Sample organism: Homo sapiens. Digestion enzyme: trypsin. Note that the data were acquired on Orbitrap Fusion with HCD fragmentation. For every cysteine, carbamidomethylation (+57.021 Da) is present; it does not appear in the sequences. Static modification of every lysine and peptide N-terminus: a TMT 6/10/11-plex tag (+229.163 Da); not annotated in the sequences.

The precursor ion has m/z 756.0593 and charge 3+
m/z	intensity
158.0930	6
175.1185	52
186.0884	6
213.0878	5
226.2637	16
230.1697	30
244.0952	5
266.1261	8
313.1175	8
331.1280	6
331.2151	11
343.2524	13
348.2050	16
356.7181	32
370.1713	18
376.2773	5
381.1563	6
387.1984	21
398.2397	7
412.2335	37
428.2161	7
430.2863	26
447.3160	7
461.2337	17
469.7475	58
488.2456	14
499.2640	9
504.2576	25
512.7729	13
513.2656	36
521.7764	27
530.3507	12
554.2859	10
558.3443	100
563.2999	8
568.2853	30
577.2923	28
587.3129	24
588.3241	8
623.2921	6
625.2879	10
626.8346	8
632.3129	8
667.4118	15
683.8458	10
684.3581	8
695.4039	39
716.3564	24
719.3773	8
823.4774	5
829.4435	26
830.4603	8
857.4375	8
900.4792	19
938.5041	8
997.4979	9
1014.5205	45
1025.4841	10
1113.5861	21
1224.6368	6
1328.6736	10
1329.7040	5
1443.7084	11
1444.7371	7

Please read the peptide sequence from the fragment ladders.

With a charge of 3+, the precursor at m/z 756.0593 amounts to 2265.156 Da as a neutral molecule.

y fragments, read from the C-terminus, starting with one water and one proton (19.018):
y1 175.1185: +156.1007 = R
y3 387.1984: +212.0799 = a gap consistent with D + P
y4 488.2456: +101.0472 = T
y5 587.3129: +99.0673 = V
y6 716.3564: +129.0435 = E
y7 829.4435: +113.0871 = L/I
y8 900.4792: +71.0357 = A
y9 1014.5205: +114.0413 = N
y10 1113.5861: +99.0656 = V
y12 1328.6736: +215.0875 = a gap consistent with N + T, or Q + S
y13 1443.7084: +115.0348 = D
Last y ion to MH+: 822.45 = an unresolved gap

b series | from N-terminus | start H+ (1.007):
b1 331.2151: +330.2078 = T with the terminal +229.16
b2 430.2863: +99.0712 = V
b3 558.3443: +128.0580 = Q
b4 695.4039: +137.0596 = H

Joining the ladders at b 695.4039 and y 1443.7084: 128.06 = Q

These singly charged ions give only part of the sequence: TVQHQD<215.0875>VNALEVT<212.0799>R. L is written for L/I.

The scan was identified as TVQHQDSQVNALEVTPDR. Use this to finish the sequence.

215.0875: SQ, 215.091 by calculation
212.0799: PD, 212.080 by calculation
Whole peptide: calculated 2265.155 Da, measured 2265.156.

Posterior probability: 99%
Identified fragments: 175.12 -> y1; 387.20 -> y3; 488.25 -> y4; 587.31 -> y5; 716.36 -> y6; 829.44 -> y7; 900.48 -> y8; 1014.52 -> y9; 1113.59 -> y10; 1328.67 -> y12; 1443.71 -> y13; 331.22 -> b1; 430.29 -> b2; 558.34 -> b3; 695.40 -> b4; 348.21 -> b4++; 412.23 -> b5++; 469.75 -> b6++; 513.27 -> b7++; 577.29 -> b8++; 626.83 -> b9++; 683.85 -> b10++; 158.09 -> y1-NH3; 370.17 -> y3-NH3; 997.50 -> y9-NH3; 461.23 -> b6-NH3++; 504.26 -> b7-H2O++; 568.29 -> b8-H2O++; 530.35 -> a3; 667.41 -> a4; 186.09 -> NA internal; 213.09 -> PD internal; 266.13 -> QH internal; 398.24 -> VNAL internal; 428.22 -> NALE internal; 230.17 -> tag ion